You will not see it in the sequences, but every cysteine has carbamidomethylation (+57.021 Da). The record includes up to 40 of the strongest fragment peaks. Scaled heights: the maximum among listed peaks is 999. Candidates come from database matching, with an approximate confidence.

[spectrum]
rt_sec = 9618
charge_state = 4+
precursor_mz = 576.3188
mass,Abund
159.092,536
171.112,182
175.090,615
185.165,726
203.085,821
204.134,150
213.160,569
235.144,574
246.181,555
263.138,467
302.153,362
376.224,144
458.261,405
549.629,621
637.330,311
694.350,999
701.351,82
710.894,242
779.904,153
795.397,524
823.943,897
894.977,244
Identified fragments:
246.181 → y2 +VK
458.261 → y4 +PD
710.894 → y13++
823.943 → y15++ +PE
549.629 → y15+++
894.977 → y17++ +AA
203.085 → b2 +AM
302.153 → b3 +V
175.090 → a2
171.112 → internal VA
185.165 → internal VL-CO
213.160 → internal VL
Rank 1: AMVLVAAPEGIEVVEKAHPDVK
Posterior probability: 0.90
PTMs: none
Precursor error: +2.5 ppm
Backbone bonds with an ion: 7 of 21
From protein: Uracil phosphoribosyltransferase (upp, Q88PV2)
Location: 156-177

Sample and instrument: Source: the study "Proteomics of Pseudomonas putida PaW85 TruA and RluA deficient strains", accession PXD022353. Sample from Pseudomonas putida KT2440. The sample: strain: PaW85 (KT2440 isogenic); material: whole cells; genotype: truA deletion; medium: M9 glucose + casamino acids; time: mid-log phase. Protein cleavage by trypsin. Spectrometer: LTQ Orbitrap XL.